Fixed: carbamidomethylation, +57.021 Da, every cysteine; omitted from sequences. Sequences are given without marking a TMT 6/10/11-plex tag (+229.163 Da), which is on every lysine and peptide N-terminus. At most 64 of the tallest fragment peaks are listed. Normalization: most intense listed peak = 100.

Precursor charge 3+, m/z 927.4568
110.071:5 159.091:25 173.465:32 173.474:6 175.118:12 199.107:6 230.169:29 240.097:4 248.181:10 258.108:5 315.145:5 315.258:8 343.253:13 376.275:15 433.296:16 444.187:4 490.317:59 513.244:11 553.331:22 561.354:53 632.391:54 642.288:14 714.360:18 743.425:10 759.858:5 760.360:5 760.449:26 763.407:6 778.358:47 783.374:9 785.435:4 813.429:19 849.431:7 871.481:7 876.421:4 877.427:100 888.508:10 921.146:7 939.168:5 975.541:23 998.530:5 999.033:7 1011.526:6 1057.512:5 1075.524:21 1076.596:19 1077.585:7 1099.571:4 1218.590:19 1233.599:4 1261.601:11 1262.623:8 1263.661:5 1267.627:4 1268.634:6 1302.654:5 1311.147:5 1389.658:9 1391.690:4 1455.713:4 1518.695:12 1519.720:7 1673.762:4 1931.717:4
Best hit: TGM[Oxidation]QDVPTWQEWTSQQAAGGK
Conf.: very high, 99%
Could also be: nothing close
PTMs: oxidation on M3
Formula: C115[13C]8H188N30[15N]2O39S
Mass error: -5.6 ppm
Cleavages seen: 15 of 20
Source protein: Probable Xaa-Pro aminopeptidase P (CTHT_0022480, G0S4E0)
Protein positions: 189-209
Precursor neutral mass: 2779.349 Da
Residues the ladder does not order: T1-D5, P7-T8
Matched peaks:
110.071 5 n/a
159.091 25 imm. W
173.465 32 n/a
173.474 6 n/a
175.118 12 n/a
199.107 6 int. PT
230.169 29 cleaved tag
240.097 4 int. QE-H2O
248.181 10 n/a
258.108 5 int. QE
315.145 5 int. WQ
315.258 8 n/a
343.253 13 n/a
376.275 15 y(1)
433.296 16 y(2)
444.187 4 int. WQE
490.317 59 y(3)
513.244 11 int. PTWQ
553.331 22 n/a
561.354 53 y(4)
632.391 54 y(5)
642.288 14 int. PTWQE
714.360 18 b(5)-CH4SO
743.425 10 y(6)-NH3
759.858 5 n/a
760.360 5 n/a
760.449 26 y(6)
763.407 6 n/a
778.358 47 b(5)
783.374 9 n/a
785.435 4 n/a
813.429 19 b(6)-CH4SO
849.431 7 a(6)
871.481 7 y(7)-NH3
876.421 4 n/a
877.427 100 b(6)
888.508 10 y(7)
921.146 7 n/a
939.168 5 n/a
975.541 23 y(8)
998.530 5 n/a
999.033 7 n/a
1011.526 6 b(8)-CH4SO
1057.512 5 b(8)-H2O
1075.524 21 b(8)
1076.596 19 y(9)
1077.585 7 n/a
1099.571 4 n/a
1218.590 19 n/a
1233.599 4 n/a
1261.601 11 b(9)
1262.623 8 n/a
1263.661 5 n/a
1267.627 4 n/a
1268.634 6 n/a
1302.654 5 n/a
1311.147 5 n/a
1389.658 9 b(10)
1391.690 4 n/a
1455.713 4 n/a
1518.695 12 b(11)
1519.720 7 n/a
1673.762 4 n/a
1931.717 4 n/a

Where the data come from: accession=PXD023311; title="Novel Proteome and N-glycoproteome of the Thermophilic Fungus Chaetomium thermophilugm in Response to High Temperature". The sample originates from Thermochaetoides thermophila. Sample details: strain: CGMCC 3.17990; material: mycelium; medium: CCM medium; time: 3 days growth; temperature: 30, 50 and 55 °C mixed in one TMT set; fraction: 6. Protease: trypsin. Tandem mass spectra were obtained on Q Exactive Plus by means of HCD fragmentation.